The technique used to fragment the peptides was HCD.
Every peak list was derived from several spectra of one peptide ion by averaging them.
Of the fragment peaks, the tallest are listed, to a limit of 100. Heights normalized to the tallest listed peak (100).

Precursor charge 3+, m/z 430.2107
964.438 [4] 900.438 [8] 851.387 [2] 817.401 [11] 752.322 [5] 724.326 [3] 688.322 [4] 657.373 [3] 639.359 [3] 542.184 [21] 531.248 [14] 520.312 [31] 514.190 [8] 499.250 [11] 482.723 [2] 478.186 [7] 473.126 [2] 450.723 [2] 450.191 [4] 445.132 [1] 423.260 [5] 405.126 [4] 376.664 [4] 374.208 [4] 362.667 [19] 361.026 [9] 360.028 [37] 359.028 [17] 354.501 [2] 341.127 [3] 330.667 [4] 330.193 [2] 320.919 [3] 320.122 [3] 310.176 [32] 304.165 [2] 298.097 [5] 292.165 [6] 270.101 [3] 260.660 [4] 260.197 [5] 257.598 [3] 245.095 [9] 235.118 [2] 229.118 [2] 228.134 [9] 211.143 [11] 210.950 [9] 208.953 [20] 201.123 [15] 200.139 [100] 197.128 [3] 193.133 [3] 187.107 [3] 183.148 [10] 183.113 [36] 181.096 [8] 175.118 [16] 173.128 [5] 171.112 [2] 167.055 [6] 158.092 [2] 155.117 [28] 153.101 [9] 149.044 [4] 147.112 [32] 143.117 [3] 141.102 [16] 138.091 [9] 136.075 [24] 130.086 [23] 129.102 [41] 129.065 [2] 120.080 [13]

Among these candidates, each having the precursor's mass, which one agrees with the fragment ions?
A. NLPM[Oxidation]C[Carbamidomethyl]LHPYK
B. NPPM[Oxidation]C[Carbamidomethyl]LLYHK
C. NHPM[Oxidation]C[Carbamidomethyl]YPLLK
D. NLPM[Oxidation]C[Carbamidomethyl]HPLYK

Select D (NLPM[Oxidation]C[Carbamidomethyl]HPLYK). Ion types: b and y; matched: 8 for A, 1 for B, 2 for C and 11 for D.

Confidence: 0.99
Matched peaks:
ion	m/z
y1-H2O	129.102
y1-NH3	130.086
immonium Y	136.075
y1	147.112
a2	200.139
b2	228.134
y4++	260.660
y2-H2O	292.165
y2	310.176
y8+++	354.501
int PLY	374.208
int PM[Oxidation]C[Carbamidomethyl]	405.126
y3	423.260
int M[Oxidation]C[Carbamidomethyl]H	445.132
y7-CH4SO++	450.723
y7++	482.723
y8-CH4SO++	499.250
y4	520.312
y8++	531.248
int PM[Oxidation]C[Carbamidomethyl]H	542.184
y5	657.373
int PM[Oxidation]C[Carbamidomethyl]HPL	752.322
y6	817.401
y7-CH4SO	900.438
y7	964.438